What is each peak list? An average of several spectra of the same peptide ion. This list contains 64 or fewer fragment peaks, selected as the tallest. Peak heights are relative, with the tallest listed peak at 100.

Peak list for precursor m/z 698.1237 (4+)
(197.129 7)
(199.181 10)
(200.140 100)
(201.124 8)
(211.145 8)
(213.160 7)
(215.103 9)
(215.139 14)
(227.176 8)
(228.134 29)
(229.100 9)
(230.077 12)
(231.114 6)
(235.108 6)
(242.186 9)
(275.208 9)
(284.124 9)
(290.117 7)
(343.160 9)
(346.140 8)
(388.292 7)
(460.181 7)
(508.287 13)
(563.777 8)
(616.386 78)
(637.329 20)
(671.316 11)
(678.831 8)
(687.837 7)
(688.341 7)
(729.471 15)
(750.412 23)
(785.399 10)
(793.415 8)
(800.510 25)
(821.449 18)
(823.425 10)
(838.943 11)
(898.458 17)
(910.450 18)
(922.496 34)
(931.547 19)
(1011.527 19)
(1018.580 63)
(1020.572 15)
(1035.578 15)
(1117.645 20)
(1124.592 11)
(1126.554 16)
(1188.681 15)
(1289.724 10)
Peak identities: y2 at 275.208 | y3 at 388.292 | y5 at 616.386 | y6 at 729.471 | y7 at 800.510 | y8 at 931.547 | y9 at 1018.580 | y10 at 1117.645 | y11 at 1188.681 | y12 at 1289.724 | b2 at 228.134 | b9 at 1011.527 | a2 at 200.140 | int II-CO at 199.181 | int IP at 211.145 | int II at 227.176 | int PM at 229.100 | int ND at 230.077 | int FS at 235.108 | int LK at 242.186 | int SMA at 290.117 | int IND at 343.160
Leading candidate: NLGFSHLEIINDFTAVSMAIPMLKK
How sure: high, 99%
Next best: none
Formula: C127H205N31O35S2
Calculated mass: 2788.4656 Da
Matched intensity: 58%
Protein: Glucokinase (glk, P0A6V8)
Position in protein: 89-113
Organism: Escherichia coli
Order taken from the database: N1-L2, G3-I9, I10-F13, P21-M22

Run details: Biological source: Escherichia coli. Frag. method: HCD.